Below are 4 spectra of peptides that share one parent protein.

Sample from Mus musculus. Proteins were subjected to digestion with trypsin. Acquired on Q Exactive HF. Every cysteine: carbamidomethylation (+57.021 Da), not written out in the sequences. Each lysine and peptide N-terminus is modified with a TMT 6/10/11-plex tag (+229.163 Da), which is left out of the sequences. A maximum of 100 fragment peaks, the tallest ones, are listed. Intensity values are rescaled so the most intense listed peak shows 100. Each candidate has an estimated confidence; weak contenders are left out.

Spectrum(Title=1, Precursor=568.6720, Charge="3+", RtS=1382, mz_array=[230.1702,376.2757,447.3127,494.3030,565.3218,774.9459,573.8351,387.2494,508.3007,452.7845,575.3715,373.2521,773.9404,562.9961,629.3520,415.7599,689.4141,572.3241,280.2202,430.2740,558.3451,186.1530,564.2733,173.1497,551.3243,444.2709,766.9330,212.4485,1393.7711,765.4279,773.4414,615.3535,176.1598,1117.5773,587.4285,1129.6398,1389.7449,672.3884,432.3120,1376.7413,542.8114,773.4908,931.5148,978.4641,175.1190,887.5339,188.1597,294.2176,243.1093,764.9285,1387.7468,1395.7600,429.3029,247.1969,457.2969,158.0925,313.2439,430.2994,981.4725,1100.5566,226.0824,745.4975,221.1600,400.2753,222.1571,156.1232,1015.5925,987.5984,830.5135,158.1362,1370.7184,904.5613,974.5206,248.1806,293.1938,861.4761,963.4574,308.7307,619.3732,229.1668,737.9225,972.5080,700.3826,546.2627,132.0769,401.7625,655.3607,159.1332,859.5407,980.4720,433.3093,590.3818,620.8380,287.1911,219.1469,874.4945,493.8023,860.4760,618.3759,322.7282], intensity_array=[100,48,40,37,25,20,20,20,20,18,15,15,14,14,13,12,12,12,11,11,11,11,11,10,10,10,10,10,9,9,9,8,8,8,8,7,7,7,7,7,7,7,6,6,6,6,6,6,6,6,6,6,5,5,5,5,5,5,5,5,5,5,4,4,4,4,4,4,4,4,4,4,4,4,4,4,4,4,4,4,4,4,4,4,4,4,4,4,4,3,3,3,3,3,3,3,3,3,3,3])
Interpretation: KGEGGQNQAK
ID confidence: high, 99%
Ions assigned:
y1: 376.2757
y2: 447.3127
y3: 575.3715
y4: 689.4141
y6: 874.4945
y7: 931.5148
y9: 1117.5773
b1: 587.4285
b1 2+: 294.2176
b2 2+: 322.7282
b3: 773.4908
b3 2+: 387.2494
b4: 830.5135
b4 2+: 415.7599
b5: 887.5339
b5 2+: 444.2709
b6: 1015.5925
b6 2+: 508.3007
b7: 1129.6398
b7 2+: 565.3218
b8 2+: 629.3520
y2-H2O: 429.3029
y3-NH3: 558.3451
y4-NH3: 672.3884
y9-NH3: 1100.5566
b8-NH3 2+: 620.8380
a3: 745.4975
a5: 859.5407
a6: 987.5984
precursor-NH3 3+: 562.9961
internal-GGQ: 243.1093
tag ion: 230.1702

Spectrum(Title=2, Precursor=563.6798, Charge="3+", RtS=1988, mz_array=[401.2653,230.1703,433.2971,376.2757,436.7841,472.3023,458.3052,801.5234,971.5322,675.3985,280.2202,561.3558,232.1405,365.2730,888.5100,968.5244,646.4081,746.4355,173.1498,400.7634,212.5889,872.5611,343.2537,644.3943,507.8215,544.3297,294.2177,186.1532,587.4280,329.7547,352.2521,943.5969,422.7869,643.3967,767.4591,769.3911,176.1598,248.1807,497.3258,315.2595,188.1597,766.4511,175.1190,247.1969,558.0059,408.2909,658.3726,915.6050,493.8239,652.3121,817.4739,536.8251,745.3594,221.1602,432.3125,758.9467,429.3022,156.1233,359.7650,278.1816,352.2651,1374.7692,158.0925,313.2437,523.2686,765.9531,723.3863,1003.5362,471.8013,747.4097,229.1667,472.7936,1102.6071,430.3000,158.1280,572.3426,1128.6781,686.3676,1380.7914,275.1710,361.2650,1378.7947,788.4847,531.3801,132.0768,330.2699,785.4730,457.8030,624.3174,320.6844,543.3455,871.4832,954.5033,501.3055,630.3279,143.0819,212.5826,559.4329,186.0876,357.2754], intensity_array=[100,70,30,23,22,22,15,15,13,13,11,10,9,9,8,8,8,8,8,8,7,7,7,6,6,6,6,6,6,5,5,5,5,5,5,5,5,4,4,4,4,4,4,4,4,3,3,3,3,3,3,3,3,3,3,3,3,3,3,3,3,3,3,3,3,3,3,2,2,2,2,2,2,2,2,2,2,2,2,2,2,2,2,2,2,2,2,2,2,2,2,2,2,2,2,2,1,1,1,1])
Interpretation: KVDAAANQGK
ID confidence: high, 99%
Ions assigned:
y1: 376.2757
y2: 433.2971
y3: 561.3558
y4: 675.3985
y5: 746.4355
y6: 817.4739
y7: 888.5100
y8: 1003.5362
y9: 1102.6071
b1: 587.4280
b1 2+: 294.2177
b3: 801.5234
b3 2+: 401.2653
b4: 872.5611
b4 2+: 436.7841
b5: 943.5969
b5 2+: 472.3023
b6 2+: 507.8215
b7: 1128.6781
y3-H2O: 543.3455
y3-NH3: 544.3297
y4-NH3: 658.3726
y7-NH3: 871.4832
a1: 559.4329
a5: 915.6050
precursor-NH3 3+: 558.0059
internal-AA: 143.0819
internal-AN-CO: 158.0925
internal-AN: 186.0876
tag ion: 230.1703

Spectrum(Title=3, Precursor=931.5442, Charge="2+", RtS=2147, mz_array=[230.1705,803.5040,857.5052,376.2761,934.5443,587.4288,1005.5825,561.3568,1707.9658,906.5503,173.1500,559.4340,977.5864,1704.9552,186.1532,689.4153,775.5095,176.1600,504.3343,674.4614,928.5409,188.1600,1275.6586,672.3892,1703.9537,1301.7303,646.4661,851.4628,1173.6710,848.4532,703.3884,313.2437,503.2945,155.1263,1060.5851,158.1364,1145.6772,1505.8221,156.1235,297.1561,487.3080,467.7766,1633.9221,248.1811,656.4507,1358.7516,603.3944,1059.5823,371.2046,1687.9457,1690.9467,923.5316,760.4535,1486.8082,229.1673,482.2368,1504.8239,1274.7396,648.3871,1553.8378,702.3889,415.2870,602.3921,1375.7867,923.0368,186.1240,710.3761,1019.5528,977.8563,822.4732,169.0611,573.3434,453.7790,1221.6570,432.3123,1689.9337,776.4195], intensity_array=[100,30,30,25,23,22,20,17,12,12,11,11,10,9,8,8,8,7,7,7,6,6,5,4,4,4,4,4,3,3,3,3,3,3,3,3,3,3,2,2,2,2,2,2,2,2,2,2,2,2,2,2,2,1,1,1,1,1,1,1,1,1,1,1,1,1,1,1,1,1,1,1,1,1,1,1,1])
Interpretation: KSEMAPAQGQK
ID confidence: high, 99%
Ions assigned:
y1: 376.2761
y2: 504.3343
y3: 561.3568
y4: 689.4153
y5: 760.4535
y6: 857.5052
y7: 928.5409
y8: 1059.5823
y10: 1275.6586
b1: 587.4288
b2: 674.4614
b3: 803.5040
b4: 934.5443
b5: 1005.5825
b5 2+: 503.2945
b7: 1173.6710
b8: 1301.7303
b9: 1358.7516
b10: 1486.8082
y2-NH3: 487.3080
y4-NH3: 672.3892
b2-H2O: 656.4507
a1: 559.4340
a2: 646.4661
a3: 775.5095
a4: 906.5503
a5: 977.5864
a7: 1145.6772
precursor-NH3 2+: 923.0368
internal-PAQ: 297.1561
internal-PAQGQ: 482.2368
tag ion: 230.1705
precursor-NH3 2+ iso1: 923.5316

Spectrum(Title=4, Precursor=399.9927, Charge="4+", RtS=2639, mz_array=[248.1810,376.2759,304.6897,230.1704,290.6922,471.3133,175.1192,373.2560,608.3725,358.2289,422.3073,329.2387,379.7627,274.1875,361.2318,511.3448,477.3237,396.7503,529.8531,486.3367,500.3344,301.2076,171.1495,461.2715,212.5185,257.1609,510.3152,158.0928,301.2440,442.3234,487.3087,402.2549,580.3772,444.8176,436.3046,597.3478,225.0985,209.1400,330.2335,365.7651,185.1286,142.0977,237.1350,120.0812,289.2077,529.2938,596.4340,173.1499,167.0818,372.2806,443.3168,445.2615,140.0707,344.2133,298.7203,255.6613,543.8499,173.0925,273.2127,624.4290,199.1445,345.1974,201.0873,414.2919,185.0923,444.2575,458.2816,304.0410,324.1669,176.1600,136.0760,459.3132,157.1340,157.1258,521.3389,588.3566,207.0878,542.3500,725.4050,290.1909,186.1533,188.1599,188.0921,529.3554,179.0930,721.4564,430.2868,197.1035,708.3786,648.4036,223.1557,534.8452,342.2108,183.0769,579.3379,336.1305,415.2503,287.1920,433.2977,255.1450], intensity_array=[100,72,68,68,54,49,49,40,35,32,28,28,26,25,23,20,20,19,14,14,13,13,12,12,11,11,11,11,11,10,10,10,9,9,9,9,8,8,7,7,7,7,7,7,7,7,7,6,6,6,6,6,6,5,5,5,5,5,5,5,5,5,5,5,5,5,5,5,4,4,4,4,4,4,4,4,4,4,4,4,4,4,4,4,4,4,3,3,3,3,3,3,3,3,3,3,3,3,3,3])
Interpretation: QLHLAEAQTK
ID confidence: high, 99%
Ions assigned:
y1: 376.2759
y2: 477.3237
b1: 358.2289
b2: 471.3133
b3: 608.3725
b3 2+: 304.6897
b4: 721.4564
b4 2+: 361.2318
b5 2+: 396.7503
b6 2+: 461.2715
y2-H2O: 459.3132
y3-NH3: 588.3566
a1: 330.2335
a2: 443.3168
a3: 580.3772
tag ion: 230.1704

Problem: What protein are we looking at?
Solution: Ribosome-binding protein 1 (Rrbp1, Q99PL5).